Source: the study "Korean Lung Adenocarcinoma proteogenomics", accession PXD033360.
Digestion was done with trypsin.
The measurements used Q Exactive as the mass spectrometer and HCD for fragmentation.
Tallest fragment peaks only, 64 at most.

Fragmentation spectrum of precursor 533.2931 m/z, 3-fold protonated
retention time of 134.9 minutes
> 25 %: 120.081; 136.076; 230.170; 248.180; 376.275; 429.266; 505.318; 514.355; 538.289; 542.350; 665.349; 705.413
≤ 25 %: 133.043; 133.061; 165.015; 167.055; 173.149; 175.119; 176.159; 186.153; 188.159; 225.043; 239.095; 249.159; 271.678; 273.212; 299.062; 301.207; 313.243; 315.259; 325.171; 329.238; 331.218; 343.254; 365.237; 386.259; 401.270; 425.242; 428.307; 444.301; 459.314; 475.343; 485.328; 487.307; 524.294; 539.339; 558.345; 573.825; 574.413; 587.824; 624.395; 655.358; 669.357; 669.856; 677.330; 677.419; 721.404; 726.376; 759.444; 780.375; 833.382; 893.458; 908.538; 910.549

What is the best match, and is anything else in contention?
(tmt)-AQLYIDC(cam)EK(tmt) (prob. 99%)

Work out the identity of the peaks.
376.275: y(1), 505.318: y(2), 665.349: y(3), 780.375: y(4), 893.458: y(5), 301.207: b(1), 429.266: b(2), 542.350: b(3), 705.413: b(4), 487.307: y(2)-H2O, 273.212: a(1), 401.270: a(2), 514.355: a(3), 677.419: a(4), 133.043: imm(C(cam)), 136.076: imm(Y), 230.170: whole tag